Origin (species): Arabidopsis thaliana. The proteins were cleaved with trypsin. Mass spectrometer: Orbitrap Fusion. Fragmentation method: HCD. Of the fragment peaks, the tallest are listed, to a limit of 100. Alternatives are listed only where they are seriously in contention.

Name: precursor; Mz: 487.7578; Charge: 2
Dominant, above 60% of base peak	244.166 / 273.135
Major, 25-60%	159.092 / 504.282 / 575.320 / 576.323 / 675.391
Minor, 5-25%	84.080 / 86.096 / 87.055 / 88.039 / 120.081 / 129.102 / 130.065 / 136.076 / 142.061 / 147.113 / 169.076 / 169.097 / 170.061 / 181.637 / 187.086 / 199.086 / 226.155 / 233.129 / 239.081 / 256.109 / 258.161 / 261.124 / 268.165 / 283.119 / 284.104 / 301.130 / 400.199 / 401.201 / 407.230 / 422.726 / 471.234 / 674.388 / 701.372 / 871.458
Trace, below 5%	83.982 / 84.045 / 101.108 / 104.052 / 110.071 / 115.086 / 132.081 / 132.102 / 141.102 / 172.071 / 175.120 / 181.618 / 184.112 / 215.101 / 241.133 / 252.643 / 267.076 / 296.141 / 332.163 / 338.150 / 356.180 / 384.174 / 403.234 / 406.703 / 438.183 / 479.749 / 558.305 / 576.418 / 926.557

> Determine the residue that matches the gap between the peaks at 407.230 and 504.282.
Taking the difference yields 97.052, in agreement with proline (P), residue mass 97.053.

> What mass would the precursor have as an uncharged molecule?
In daltons, 973.501, from (m/z − 1.00728) × 2.

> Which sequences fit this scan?
NWVAPYPK, almost certain

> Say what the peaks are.
mz,ion
147.11,y1 +K
244.17,y2 +P
407.23,y3 +Y
504.28,y4 +P
252.64,y4^2
575.32,y5 +A
674.39,y6 +V
301.13,b2 +NW
400.20,b3 +V
471.23,b4 +A
129.10,y1-18
226.16,y2-18
283.12,b2-18
284.10,b2-17
87.06,a1
273.14,a2
141.10,int AP-28
169.10,int AP
233.13,int PY-28
261.12,int PY
268.17,int VAP
332.16,int APY
84.08,imm. K-17
101.11,imm. K
136.08,imm. Y
159.09,imm. W

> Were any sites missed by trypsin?
None were missed.